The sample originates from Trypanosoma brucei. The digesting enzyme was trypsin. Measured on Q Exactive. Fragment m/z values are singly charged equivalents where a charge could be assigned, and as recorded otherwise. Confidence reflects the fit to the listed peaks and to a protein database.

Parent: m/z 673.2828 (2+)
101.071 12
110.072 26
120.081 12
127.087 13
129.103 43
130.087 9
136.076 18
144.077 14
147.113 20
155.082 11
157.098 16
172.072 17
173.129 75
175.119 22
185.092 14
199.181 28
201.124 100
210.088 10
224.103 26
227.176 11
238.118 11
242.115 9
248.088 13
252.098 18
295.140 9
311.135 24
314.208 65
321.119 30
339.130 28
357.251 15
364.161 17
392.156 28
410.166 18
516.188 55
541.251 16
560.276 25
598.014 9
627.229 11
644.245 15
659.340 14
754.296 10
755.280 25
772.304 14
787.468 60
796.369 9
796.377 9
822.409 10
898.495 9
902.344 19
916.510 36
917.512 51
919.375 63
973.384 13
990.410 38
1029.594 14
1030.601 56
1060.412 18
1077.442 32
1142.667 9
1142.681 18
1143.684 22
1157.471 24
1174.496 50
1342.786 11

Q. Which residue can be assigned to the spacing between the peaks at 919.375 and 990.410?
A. The spacing comes out at 71.035. That corresponds to alanine (A), residue mass 71.037.

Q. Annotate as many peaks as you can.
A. y2 +ND 248.088, y4 +HM 516.188, y5 +Q 644.245, y6 +Q 772.304, y7 +F 919.375, y8 +A 990.410, y9 +S 1077.442, y10 +P 1174.496, b2 +NG 172.072, y6-18 754.296, y6-17 755.280, y7-17 902.344, y8-17 973.384, y9-17 1060.412, y10-17 1157.471, b3-17 252.098, b4-17 339.130, b5-17 410.166, a2 144.077, internal GPS-18 224.103, internal GPS 242.115, internal FQQH 541.251, Imm-Q 101.071, Imm-H 110.072, Imm-F 120.081

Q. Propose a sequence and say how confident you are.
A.
#1 NGPSAFQQHMND: 99%